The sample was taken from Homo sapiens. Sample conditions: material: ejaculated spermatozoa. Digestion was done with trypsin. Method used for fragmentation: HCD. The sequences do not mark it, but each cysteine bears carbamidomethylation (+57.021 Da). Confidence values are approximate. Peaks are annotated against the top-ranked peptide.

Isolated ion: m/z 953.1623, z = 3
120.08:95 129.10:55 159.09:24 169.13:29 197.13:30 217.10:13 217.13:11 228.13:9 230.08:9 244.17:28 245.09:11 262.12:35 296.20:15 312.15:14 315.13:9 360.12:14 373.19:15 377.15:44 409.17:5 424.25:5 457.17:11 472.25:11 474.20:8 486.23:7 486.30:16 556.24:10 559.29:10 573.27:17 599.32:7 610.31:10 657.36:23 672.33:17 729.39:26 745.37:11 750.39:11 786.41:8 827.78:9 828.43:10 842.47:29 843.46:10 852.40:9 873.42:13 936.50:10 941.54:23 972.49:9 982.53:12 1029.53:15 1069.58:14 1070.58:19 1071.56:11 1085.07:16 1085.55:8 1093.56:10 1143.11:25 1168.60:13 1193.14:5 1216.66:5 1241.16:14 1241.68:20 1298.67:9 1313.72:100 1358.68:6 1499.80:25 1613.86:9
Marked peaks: y2 +PK (244.17), y5 +GGK (486.30), y7 +NE (729.39), y8 +I (842.47), y9 +V (941.54), y10 +Q (1069.58), y11 +F (1216.66), y12 +P (1313.72), y12^2+ (657.36), y13 +W (1499.80), y13^2+ (750.39), y16^2+ +MKL (936.50), y18^2+ +AD (1029.53), y19^2+ +Q (1093.56), y20^2+ +V (1143.11), y22^2+ +PV (1241.16), y22^3+ (827.78), y23^2+ +D (1298.67), b2 +FN (262.12), b3 +D (377.15), b4 +P (474.20), b5 +V (573.27), b6 +V (672.33), b12 (1358.68), y1-H2O (129.10), y19-NH3^2+ (1085.07), b2-NH3 (245.09), b3-NH3 (360.12), b4-NH3 (457.17), b5-NH3 (556.24), int PV-CO (169.13), int PV (197.13), int VQ (228.13), int ND (230.08), int PVV (296.20), int DPV (312.15), int QAD (315.13), int PFQ (373.19), int PVVQ (424.25), int PFQV (472.25), int PVVQAD (610.31), imm. F (120.08), imm. W (159.09)
Proposed peptides: {"FNDPVVQADMKLWPFQVINEGGKPK": 0.99}
Modified residues: none
Monoisotopic mass: 2856.4633 Da
Error: +0.6 ppm
Intensity explained: 81%
Species: Homo sapiens
Neutral mass: 2856.465 Da